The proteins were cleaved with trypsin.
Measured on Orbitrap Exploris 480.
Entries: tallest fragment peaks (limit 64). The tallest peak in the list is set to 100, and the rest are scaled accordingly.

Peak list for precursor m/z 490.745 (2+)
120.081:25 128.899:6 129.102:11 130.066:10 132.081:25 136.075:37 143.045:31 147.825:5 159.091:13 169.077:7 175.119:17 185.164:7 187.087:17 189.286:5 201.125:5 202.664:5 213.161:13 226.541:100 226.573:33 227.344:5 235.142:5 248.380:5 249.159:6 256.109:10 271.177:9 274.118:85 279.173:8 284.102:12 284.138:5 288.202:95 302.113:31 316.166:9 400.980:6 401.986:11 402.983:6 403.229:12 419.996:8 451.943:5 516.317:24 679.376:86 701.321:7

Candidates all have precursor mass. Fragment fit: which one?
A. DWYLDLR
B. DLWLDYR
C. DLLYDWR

Choice A (DWYLDLR).

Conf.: 0.99
Interpreted peaks: 136.075 immonium Y | 159.091 immonium W | 175.119 y1+ | 271.177 y2-NH3+ | 274.118 a2+ | 284.102 b2-H2O+ | 288.202 y2+ | 302.113 b2+ | 403.229 y3+ | 516.317 y4+ | 679.376 y5+